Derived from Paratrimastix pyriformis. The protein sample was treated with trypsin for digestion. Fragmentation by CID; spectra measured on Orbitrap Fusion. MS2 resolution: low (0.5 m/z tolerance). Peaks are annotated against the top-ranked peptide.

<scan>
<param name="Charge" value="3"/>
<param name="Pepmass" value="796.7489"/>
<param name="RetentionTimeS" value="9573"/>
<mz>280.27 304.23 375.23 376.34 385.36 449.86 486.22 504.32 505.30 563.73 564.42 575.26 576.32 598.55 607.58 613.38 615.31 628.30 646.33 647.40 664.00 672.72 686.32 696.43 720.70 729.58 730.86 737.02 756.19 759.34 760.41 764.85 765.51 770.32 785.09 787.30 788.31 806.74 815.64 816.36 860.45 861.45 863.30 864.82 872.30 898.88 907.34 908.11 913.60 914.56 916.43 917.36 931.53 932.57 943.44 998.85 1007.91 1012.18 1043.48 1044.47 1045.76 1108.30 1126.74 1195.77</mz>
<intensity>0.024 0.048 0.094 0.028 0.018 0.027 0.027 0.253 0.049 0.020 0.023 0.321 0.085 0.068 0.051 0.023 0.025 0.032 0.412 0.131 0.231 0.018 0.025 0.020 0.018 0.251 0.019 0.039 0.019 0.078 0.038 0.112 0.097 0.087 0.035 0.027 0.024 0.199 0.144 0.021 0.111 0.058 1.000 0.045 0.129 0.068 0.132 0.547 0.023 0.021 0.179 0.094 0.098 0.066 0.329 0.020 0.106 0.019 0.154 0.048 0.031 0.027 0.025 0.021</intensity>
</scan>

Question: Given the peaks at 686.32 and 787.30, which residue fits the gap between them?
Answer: That is a gap of 100.98, so it matches threonine (T) (residue mass 101.05).

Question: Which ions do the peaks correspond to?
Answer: 304.23 -> y2+ +ER, 375.23 -> y3+ +A, 504.32 -> y4+ +E, 575.26 -> y5+ +A, 646.33 -> y6+ +A, 759.34 -> y7+ +L, 860.45 -> y8+ +T, 931.53 -> y9+ +A, 737.02 -> y14++, 615.31 -> b4+, 686.32 -> b5+ +A, 787.30 -> b6+ +T, 916.43 -> b7+ +E, 1126.74 -> b9+ +PL, 729.58 -> b12++ +SML, 764.85 -> b13++ +A, 815.64 -> b14++ +T, 872.30 -> b15++ +L, 907.34 -> b16++ +A, 943.44 -> b17++ +A, 1007.91 -> b18++ +E, 1043.48 -> b19++ +A, 486.22 -> y4-H2O+, 628.30 -> y6-H2O+, 770.32 -> b6-NH3+, 664.00 -> b11-H2O++, 863.30 -> b15-H2O++, 376.34 -> y3+ isotope, 505.30 -> y4+ isotope, 576.32 -> y5+ isotope, 647.40 -> y6+ isotope, 760.41 -> y7+ isotope, 861.45 -> y8+ isotope, 917.36 -> b7+ isotope, 932.57 -> y9+ isotope

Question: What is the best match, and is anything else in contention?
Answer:
1. [TMT6plex]-EAGQATEPLSMLATLAAEAER (99%)

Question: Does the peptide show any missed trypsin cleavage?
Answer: Missed cleavages: none.